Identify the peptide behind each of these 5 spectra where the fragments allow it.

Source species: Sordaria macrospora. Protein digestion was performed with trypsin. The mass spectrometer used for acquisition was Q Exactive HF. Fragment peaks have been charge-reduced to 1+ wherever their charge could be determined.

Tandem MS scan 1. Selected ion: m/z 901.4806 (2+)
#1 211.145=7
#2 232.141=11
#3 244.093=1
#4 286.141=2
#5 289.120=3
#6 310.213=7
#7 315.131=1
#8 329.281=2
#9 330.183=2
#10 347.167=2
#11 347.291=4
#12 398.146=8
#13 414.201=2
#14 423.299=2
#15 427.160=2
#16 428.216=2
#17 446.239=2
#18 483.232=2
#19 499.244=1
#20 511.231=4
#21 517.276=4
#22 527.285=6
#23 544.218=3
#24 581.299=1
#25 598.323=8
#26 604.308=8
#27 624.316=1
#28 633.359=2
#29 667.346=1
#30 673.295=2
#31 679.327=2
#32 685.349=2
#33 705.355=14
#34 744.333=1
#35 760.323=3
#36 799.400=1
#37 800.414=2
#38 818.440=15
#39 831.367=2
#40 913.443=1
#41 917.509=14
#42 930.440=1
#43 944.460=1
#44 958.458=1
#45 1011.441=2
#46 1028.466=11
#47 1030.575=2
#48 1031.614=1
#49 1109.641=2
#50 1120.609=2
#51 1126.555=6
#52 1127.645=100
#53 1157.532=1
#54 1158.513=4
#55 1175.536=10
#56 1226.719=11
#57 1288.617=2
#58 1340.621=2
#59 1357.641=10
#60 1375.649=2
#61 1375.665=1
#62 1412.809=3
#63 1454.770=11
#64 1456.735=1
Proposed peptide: VADQLASNGGDFLSVVPI
Confidence in the match: good
Error: +11.6 ppm | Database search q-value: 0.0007 | Order not shown by the fragments: V1-D3, V15-I18
Peak labels:
#1 211.145=7 = y2-H2O
#2 232.141=11 = unassigned
#3 244.093=1 = unassigned
#4 286.141=2 = b3
#5 289.120=3 = unassigned
#6 310.213=7 = y3-H2O
#7 315.131=1 = unassigned
#8 329.281=2 = unassigned
#9 330.183=2 = unassigned
#10 347.167=2 = unassigned
#11 347.291=4 = unassigned
#12 398.146=8 = unassigned
#13 414.201=2 = b4
#14 423.299=2 = unassigned
#15 427.160=2 = unassigned
#16 428.216=2 = unassigned
#17 446.239=2 = unassigned
#18 483.232=2 = unassigned
#19 499.244=1 = unassigned
#20 511.231=4 = unassigned
#21 517.276=4 = unassigned
#22 527.285=6 = b5
#23 544.218=3 = unassigned
#24 581.299=1 = b6-NH3
#25 598.323=8 = b6
#26 604.308=8 = unassigned
#27 624.316=1 = unassigned
#28 633.359=2 = unassigned
#29 667.346=1 = b7-H2O
#30 673.295=2 = unassigned
#31 679.327=2 = unassigned
#32 685.349=2 = b7
#33 705.355=14 = unassigned
#34 744.333=1 = unassigned
#35 760.323=3 = unassigned
#36 799.400=1 = b8
#37 800.414=2 = unassigned
#38 818.440=15 = unassigned
#39 831.367=2 = unassigned
#40 913.443=1 = b10
#41 917.509=14 = unassigned
#42 930.440=1 = unassigned
#43 944.460=1 = unassigned
#44 958.458=1 = unassigned
#45 1011.441=2 = b11-NH3
#46 1028.466=11 = b11
#47 1030.575=2 = unassigned
#48 1031.614=1 = unassigned
#49 1109.641=2 = unassigned
#50 1120.609=2 = unassigned
#51 1126.555=6 = unassigned
#52 1127.645=100 = unassigned
#53 1157.532=1 = b12-H2O
#54 1158.513=4 = b12-NH3
#55 1175.536=10 = b12
#56 1226.719=11 = unassigned
#57 1288.617=2 = b13
#58 1340.621=2 = unassigned
#59 1357.641=10 = b14-H2O
#60 1375.649=2 = b14
#61 1375.665=1 = unassigned
#62 1412.809=3 = unassigned
#63 1454.770=11 = unassigned
#64 1456.735=1 = unassigned

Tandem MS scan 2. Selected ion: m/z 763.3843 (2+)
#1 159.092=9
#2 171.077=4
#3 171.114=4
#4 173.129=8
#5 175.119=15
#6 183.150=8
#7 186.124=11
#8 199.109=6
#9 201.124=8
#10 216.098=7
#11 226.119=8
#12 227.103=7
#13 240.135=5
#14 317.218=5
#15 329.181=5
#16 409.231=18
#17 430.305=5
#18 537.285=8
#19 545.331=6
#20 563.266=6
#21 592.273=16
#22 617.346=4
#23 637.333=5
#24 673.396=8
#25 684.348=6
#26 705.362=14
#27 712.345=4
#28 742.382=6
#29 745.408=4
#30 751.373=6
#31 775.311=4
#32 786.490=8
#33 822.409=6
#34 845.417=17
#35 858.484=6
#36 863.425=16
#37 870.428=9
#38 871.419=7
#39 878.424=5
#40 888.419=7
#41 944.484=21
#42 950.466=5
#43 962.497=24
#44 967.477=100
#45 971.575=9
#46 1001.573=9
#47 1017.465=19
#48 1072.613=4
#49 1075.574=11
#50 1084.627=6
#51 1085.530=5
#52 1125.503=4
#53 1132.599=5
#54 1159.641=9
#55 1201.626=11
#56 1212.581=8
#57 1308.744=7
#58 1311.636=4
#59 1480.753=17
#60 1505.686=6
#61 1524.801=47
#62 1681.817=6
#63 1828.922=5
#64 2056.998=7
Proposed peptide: TVIGSTPEGFQPHR
Confidence in the match: firm
Error: -9.5 ppm | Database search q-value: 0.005 | Order not shown by the fragments: T1-V2, G4-T6, E8-F10, P12-H13
Peak labels:
#1 159.092=9 = unassigned
#2 171.077=4 = unassigned
#3 171.114=4 = unassigned
#4 173.129=8 = a2
#5 175.119=15 = y1
#6 183.150=8 = unassigned
#7 186.124=11 = unassigned
#8 199.109=6 = unassigned
#9 201.124=8 = b2
#10 216.098=7 = unassigned
#11 226.119=8 = unassigned
#12 227.103=7 = unassigned
#13 240.135=5 = unassigned
#14 317.218=5 = unassigned
#15 329.181=5 = unassigned
#16 409.231=18 = y3
#17 430.305=5 = unassigned
#18 537.285=8 = y4
#19 545.331=6 = unassigned
#20 563.266=6 = unassigned
#21 592.273=16 = unassigned
#22 617.346=4 = unassigned
#23 637.333=5 = unassigned
#24 673.396=8 = unassigned
#25 684.348=6 = unassigned
#26 705.362=14 = unassigned
#27 712.345=4 = unassigned
#28 742.382=6 = unassigned
#29 745.408=4 = unassigned
#30 751.373=6 = unassigned
#31 775.311=4 = unassigned
#32 786.490=8 = unassigned
#33 822.409=6 = unassigned
#34 845.417=17 = unassigned
#35 858.484=6 = unassigned
#36 863.425=16 = unassigned
#37 870.428=9 = y7
#38 871.419=7 = unassigned
#39 878.424=5 = unassigned
#40 888.419=7 = unassigned
#41 944.484=21 = unassigned
#42 950.466=5 = unassigned
#43 962.497=24 = unassigned
#44 967.477=100 = y8
#45 971.575=9 = unassigned
#46 1001.573=9 = unassigned
#47 1017.465=19 = unassigned
#48 1072.613=4 = unassigned
#49 1075.574=11 = unassigned
#50 1084.627=6 = unassigned
#51 1085.530=5 = unassigned
#52 1125.503=4 = unassigned
#53 1132.599=5 = unassigned
#54 1159.641=9 = unassigned
#55 1201.626=11 = unassigned
#56 1212.581=8 = y11
#57 1308.744=7 = unassigned
#58 1311.636=4 = unassigned
#59 1480.753=17 = unassigned
#60 1505.686=6 = unassigned
#61 1524.801=47 = unassigned
#62 1681.817=6 = unassigned
#63 1828.922=5 = unassigned
#64 2056.998=7 = unassigned

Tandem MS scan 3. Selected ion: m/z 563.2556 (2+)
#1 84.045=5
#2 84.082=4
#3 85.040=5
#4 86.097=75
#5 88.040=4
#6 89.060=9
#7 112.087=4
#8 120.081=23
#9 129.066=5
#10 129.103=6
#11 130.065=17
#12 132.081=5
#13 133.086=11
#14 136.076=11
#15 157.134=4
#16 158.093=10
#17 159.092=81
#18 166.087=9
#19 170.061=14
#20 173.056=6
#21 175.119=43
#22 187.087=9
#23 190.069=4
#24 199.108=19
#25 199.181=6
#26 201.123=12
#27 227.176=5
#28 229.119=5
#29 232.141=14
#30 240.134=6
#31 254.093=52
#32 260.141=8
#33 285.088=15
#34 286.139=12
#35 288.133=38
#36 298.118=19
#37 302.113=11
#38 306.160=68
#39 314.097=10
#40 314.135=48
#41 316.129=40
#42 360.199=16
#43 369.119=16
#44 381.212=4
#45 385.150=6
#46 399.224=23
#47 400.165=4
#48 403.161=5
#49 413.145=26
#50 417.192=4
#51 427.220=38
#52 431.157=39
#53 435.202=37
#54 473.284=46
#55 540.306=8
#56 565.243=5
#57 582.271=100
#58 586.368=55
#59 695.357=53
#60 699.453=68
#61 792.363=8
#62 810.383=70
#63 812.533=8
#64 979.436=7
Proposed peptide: [Formyl]-TWDLFEMR
Confidence in the match: fair
Other candidates: T[Formyl]WDLFEMR - speculative
These differ only in where the modification sits.
Peak labels, taking the likeliest candidate:
#1 84.045=5 = E-H2O immonium
#2 84.082=4 = unassigned
#3 85.040=5 = unassigned
#4 86.097=75 = L/I immonium
#5 88.040=4 = D immonium
#6 89.060=9 = unassigned
#7 112.087=4 = R-NH3 immonium
#8 120.081=23 = F immonium
#9 129.066=5 = unassigned
#10 129.103=6 = unassigned
#11 130.065=17 = unassigned
#12 132.081=5 = unassigned
#13 133.086=11 = unassigned
#14 136.076=11 = unassigned
#15 157.134=4 = unassigned
#16 158.093=10 = y1-NH3
#17 159.092=81 = W immonium
#18 166.087=9 = unassigned
#19 170.061=14 = unassigned
#20 173.056=6 = unassigned
#21 175.119=43 = y1
#22 187.087=9 = unassigned
#23 190.069=4 = unassigned
#24 199.108=19 = unassigned
#25 199.181=6 = unassigned
#26 201.123=12 = internal DL-CO
#27 227.176=5 = unassigned
#28 229.119=5 = internal DL
#29 232.141=14 = unassigned
#30 240.134=6 = unassigned
#31 254.093=52 = unassigned
#32 260.141=8 = unassigned
#33 285.088=15 = unassigned
#34 286.139=12 = unassigned
#35 288.133=38 = a2
#36 298.118=19 = b2-H2O
#37 302.113=11 = internal WD
#38 306.160=68 = y2
#39 314.097=10 = unassigned
#40 314.135=48 = unassigned
#41 316.129=40 = b2
#42 360.199=16 = unassigned
#43 369.119=16 = unassigned
#44 381.212=4 = unassigned
#45 385.150=6 = unassigned
#46 399.224=23 = unassigned
#47 400.165=4 = unassigned
#48 403.161=5 = a3
#49 413.145=26 = b3-H2O
#50 417.192=4 = y3-H2O
#51 427.220=38 = unassigned
#52 431.157=39 = b3
#53 435.202=37 = y3
#54 473.284=46 = unassigned
#55 540.306=8 = unassigned
#56 565.243=5 = y4-NH3
#57 582.271=100 = y4
#58 586.368=55 = unassigned
#59 695.357=53 = y5
#60 699.453=68 = unassigned
#61 792.363=8 = unassigned
#62 810.383=70 = y6
#63 812.533=8 = unassigned
#64 979.436=7 = y7-NH3

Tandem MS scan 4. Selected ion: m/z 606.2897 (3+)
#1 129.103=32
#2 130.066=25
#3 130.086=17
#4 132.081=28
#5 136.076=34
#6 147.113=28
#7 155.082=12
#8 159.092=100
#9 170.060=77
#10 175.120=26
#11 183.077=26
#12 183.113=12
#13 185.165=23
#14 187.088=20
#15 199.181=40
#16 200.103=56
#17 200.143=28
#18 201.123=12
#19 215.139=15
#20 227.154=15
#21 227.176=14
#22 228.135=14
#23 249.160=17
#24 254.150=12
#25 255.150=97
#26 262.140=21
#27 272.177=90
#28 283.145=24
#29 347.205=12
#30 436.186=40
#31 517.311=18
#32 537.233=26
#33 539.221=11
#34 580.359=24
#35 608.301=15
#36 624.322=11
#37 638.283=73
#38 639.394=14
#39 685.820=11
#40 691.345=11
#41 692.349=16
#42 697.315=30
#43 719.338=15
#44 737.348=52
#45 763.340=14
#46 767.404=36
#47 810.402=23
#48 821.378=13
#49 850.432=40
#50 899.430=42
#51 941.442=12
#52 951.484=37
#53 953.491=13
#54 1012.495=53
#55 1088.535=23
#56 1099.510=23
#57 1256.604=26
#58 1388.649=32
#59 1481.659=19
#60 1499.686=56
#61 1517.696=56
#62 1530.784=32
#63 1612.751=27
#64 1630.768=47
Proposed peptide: WLEDQGHTLVTTC[Propionamide]DK
Confidence in the match: good
Error: +0.6 ppm | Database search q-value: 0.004 | Order not shown by the fragments: D4-G6
Peak labels:
#1 129.103=32 = y1-H2O
#2 130.066=25 = unassigned
#3 130.086=17 = y1-NH3
#4 132.081=28 = unassigned
#5 136.076=34 = unassigned
#6 147.113=28 = y1
#7 155.082=12 = unassigned
#8 159.092=100 = W immonium
#9 170.060=77 = unassigned
#10 175.120=26 = unassigned
#11 183.077=26 = unassigned
#12 183.113=12 = internal VT-H2O
#13 185.165=23 = unassigned
#14 187.088=20 = unassigned
#15 199.181=40 = unassigned
#16 200.103=56 = unassigned
#17 200.143=28 = unassigned
#18 201.123=12 = internal VT
#19 215.139=15 = internal TL
#20 227.154=15 = unassigned
#21 227.176=14 = unassigned
#22 228.135=14 = unassigned
#23 249.160=17 = unassigned
#24 254.150=12 = unassigned
#25 255.150=97 = unassigned
#26 262.140=21 = y2
#27 272.177=90 = a2
#28 283.145=24 = unassigned
#29 347.205=12 = unassigned
#30 436.186=40 = y3
#31 517.311=18 = unassigned
#32 537.233=26 = y4
#33 539.221=11 = unassigned
#34 580.359=24 = unassigned
#35 608.301=15 = unassigned
#36 624.322=11 = unassigned
#37 638.283=73 = y5
#38 639.394=14 = unassigned
#39 685.820=11 = y12-H2O^2
#40 691.345=11 = b12^2
#41 692.349=16 = unassigned
#42 697.315=30 = unassigned
#43 719.338=15 = y6-H2O
#44 737.348=52 = y6
#45 763.340=14 = unassigned
#46 767.404=36 = unassigned
#47 810.402=23 = unassigned
#48 821.378=13 = unassigned
#49 850.432=40 = y7
#50 899.430=42 = unassigned
#51 941.442=12 = unassigned
#52 951.484=37 = y8
#53 953.491=13 = unassigned
#54 1012.495=53 = unassigned
#55 1088.535=23 = y9
#56 1099.510=23 = unassigned
#57 1256.604=26 = y11-NH3
#58 1388.649=32 = y12
#59 1481.659=19 = unassigned
#60 1499.686=56 = y13-H2O
#61 1517.696=56 = y13
#62 1530.784=32 = unassigned
#63 1612.751=27 = y14-H2O
#64 1630.768=47 = y14

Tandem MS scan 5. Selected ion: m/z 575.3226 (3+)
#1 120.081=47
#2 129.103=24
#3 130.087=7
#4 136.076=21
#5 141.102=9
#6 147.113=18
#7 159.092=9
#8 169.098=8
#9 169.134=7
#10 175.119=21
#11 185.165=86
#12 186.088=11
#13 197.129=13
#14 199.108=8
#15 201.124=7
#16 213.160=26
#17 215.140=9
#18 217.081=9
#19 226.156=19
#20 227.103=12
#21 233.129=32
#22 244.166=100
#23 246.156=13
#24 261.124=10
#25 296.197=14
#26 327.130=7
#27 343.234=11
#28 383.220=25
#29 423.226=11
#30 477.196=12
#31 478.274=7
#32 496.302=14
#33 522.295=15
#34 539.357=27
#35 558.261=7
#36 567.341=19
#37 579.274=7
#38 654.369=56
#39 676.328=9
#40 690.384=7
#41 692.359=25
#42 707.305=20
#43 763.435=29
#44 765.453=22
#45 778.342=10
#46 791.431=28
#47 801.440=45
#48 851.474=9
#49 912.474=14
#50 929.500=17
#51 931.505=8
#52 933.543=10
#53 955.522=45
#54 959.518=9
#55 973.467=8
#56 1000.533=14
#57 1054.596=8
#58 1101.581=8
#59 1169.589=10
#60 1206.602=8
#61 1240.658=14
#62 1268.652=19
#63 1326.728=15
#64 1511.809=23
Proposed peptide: LVADGTIVPAPEPVVPK with a sodium ion in place of a proton (+21.982 Da) (unlocalised)
Confidence in the match: good
Peak labels:
#1 120.081=47 = unassigned
#2 129.103=24 = y1-H2O
#3 130.087=7 = y1-NH3
#4 136.076=21 = unassigned
#5 141.102=9 = unassigned
#6 147.113=18 = y1
#7 159.092=9 = unassigned
#8 169.098=8 = unassigned
#9 169.134=7 = unassigned
#10 175.119=21 = unassigned
#11 185.165=86 = a2
#12 186.088=11 = unassigned
#13 197.129=13 = unassigned
#14 199.108=8 = unassigned
#15 201.124=7 = unassigned
#16 213.160=26 = b2
#17 215.140=9 = unassigned
#18 217.081=9 = unassigned
#19 226.156=19 = y2-H2O
#20 227.103=12 = unassigned
#21 233.129=32 = unassigned
#22 244.166=100 = y2
#23 246.156=13 = unassigned
#24 261.124=10 = unassigned
#25 296.197=14 = internal PVV
#26 327.130=7 = unassigned
#27 343.234=11 = y3
#28 383.220=25 = unassigned
#29 423.226=11 = internal PEPV
#30 477.196=12 = unassigned
#31 478.274=7 = unassigned
#32 496.302=14 = unassigned
#33 522.295=15 = internal PEPVV
#34 539.357=27 = y5
#35 558.261=7 = unassigned
#36 567.341=19 = unassigned
#37 579.274=7 = b6
#38 654.369=56 = unassigned
#39 676.328=9 = unassigned
#40 690.384=7 = unassigned
#41 692.359=25 = b7
#42 707.305=20 = unassigned
#43 763.435=29 = a8
#44 765.453=22 = y7
#45 778.342=10 = unassigned
#46 791.431=28 = b8
#47 801.440=45 = unassigned
#48 851.474=9 = unassigned
#49 912.474=14 = unassigned
#50 929.500=17 = unassigned
#51 931.505=8 = unassigned
#52 933.543=10 = y9
#53 955.522=45 = unassigned
#54 959.518=9 = b10
#55 973.467=8 = unassigned
#56 1000.533=14 = unassigned
#57 1054.596=8 = unassigned
#58 1101.581=8 = unassigned
#59 1169.589=10 = unassigned
#60 1206.602=8 = unassigned
#61 1240.658=14 = unassigned
#62 1268.652=19 = unassigned
#63 1326.728=15 = unassigned
#64 1511.809=23 = y15